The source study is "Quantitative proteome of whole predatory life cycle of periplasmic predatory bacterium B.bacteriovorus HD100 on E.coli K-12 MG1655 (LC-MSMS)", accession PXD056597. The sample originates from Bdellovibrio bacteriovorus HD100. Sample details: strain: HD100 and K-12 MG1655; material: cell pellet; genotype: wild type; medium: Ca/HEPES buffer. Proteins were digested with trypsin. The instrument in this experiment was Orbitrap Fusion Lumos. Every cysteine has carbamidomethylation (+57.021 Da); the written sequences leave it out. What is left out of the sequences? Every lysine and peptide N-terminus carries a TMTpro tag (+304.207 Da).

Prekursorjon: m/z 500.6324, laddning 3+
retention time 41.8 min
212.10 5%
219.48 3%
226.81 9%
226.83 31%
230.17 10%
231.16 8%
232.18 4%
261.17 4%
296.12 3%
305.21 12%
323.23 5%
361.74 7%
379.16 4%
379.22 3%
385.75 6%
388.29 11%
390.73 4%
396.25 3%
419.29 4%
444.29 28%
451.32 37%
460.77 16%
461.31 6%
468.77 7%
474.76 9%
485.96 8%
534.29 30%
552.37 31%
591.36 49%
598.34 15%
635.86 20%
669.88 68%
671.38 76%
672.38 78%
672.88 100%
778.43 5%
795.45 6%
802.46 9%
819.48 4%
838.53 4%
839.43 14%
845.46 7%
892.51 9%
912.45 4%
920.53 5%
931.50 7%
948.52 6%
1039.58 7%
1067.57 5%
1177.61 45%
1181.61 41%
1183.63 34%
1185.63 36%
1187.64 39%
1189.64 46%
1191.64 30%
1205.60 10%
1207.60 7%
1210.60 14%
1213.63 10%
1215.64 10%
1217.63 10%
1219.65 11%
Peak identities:
- b2-NH3, 591.36
- y1, 451.32
- y2, 552.37
- whole tag, 305.21
- b5²⁺, 474.76
- b4-NH3, 802.46
- y5, 892.51
- b1²⁺, 231.16
- b5-NH3, 931.50
- y6, 1039.58
- b5, 948.52
- y4, 795.45
- b1, 461.31
- y4-NH3, 778.43
- a5, 920.53
- b4, 819.48
Likeliest peptide: RFPNETK, 0.99
Chemical formula: C55[13C]14H112N14[15N]4O18 | Calculated mass: 1498.8753 Da | Precursor mass error: +0.0 ppm | Intensity explained: 18% | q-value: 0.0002 | Measured neutral mass: 1498.875 Da | Order not shown by the fragments: none